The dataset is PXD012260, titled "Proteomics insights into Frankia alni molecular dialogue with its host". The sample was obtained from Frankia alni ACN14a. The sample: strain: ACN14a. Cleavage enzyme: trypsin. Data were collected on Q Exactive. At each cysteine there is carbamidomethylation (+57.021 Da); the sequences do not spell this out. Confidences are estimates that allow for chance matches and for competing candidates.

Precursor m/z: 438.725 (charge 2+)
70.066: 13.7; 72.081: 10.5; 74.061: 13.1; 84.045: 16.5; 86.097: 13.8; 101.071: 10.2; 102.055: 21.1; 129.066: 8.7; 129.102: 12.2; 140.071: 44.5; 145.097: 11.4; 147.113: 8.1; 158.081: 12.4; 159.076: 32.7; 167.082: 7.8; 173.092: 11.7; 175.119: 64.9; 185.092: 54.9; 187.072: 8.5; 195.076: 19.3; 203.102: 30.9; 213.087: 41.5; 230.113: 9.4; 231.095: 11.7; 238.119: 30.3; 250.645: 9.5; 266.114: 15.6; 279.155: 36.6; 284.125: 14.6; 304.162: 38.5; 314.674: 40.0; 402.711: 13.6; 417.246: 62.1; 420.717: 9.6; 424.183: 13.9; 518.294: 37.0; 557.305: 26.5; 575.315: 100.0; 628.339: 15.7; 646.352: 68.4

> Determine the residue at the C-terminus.
It is arginine (R).

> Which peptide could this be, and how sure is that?
ETAGTLER 0.99

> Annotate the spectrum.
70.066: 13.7 unassigned; 72.081: 10.5 unassigned; 74.061: 13.1 imm T; 84.045: 16.5 imm E-H2O; 86.097: 13.8 imm L/I; 101.071: 10.2 internal-AG-CO; 102.055: 21.1 a1; 129.066: 8.7 internal-AG; 129.102: 12.2 unassigned; 140.071: 44.5 unassigned; 145.097: 11.4 internal-TA-CO; 147.113: 8.1 unassigned; 158.081: 12.4 unassigned; 159.076: 32.7 internal-GT; 167.082: 7.8 unassigned; 173.092: 11.7 internal-TA; 175.119: 64.9 y1; 185.092: 54.9 unassigned; 187.072: 8.5 unassigned; 195.076: 19.3 unassigned; 203.102: 30.9 a2; 213.087: 41.5 b2-H2O; 230.113: 9.4 internal-TAG; 231.095: 11.7 b2; 238.119: 30.3 unassigned; 250.645: 9.5 y4-H2O^2+; 266.114: 15.6 unassigned; 279.155: 36.6 y5-H2O^2+; 284.125: 14.6 b3-H2O; 304.162: 38.5 y2; 314.674: 40.0 y6-H2O^2+; 402.711: 13.6 unassigned; 417.246: 62.1 y3; 420.717: 9.6 unassigned; 424.183: 13.9 unassigned; 518.294: 37.0 y4; 557.305: 26.5 y5-H2O; 575.315: 100.0 y5; 628.339: 15.7 y6-H2O; 646.352: 68.4 y6

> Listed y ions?
y1, y2, y3, y4, y5 and y6.